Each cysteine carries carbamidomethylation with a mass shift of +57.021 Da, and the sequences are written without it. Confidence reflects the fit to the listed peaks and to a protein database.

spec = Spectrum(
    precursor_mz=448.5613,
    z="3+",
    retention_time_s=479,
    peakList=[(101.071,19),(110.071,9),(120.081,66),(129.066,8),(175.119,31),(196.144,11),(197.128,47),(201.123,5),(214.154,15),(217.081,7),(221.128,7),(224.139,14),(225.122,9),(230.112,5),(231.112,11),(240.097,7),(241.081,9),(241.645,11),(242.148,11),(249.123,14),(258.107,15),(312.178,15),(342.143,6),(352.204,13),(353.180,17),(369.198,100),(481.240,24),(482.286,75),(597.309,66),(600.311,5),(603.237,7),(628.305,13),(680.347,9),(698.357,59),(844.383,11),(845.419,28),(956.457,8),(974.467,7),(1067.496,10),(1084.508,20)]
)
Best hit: QLQEFTDLGHR
Confidence: 99%
Precursor mass error: -0.7 ppm
Intensity explained: 85%
Bond coverage: 9 of 10
Residues the ladder does not order: Q1-L2
Explained peaks:
- 101.071: a1
- 110.071: imm(H)
- 120.081: imm(F)
- 175.119: y1
- 214.154: a2
- 217.081: int. TD
- 221.128: int. FT-CO
- 224.139: b2-H2O
- 225.122: b2-NH3
- 230.112: int. QE-CO
- 231.112: int. FT-H2O
- 240.097: int. QE-H2O
- 241.645: y4++
- 242.148: b2
- 249.123: int. FT
- 258.107: int. QE
- 312.178: y2
- 353.180: b3-NH3
- 369.198: y3
- 481.240: b4-H2O
- 482.286: y4
- 597.309: y5
- 628.305: b5-H2O
- 680.347: y6-H2O
- 698.357: y6
- 844.383: b7-H2O
- 845.419: y7
- 956.457: y8-H2O
- 974.467: y8
- 1084.508: y9-H2O

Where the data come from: The peptides result from digestion with trypsin. Instrument = Orbitrap Fusion Lumos.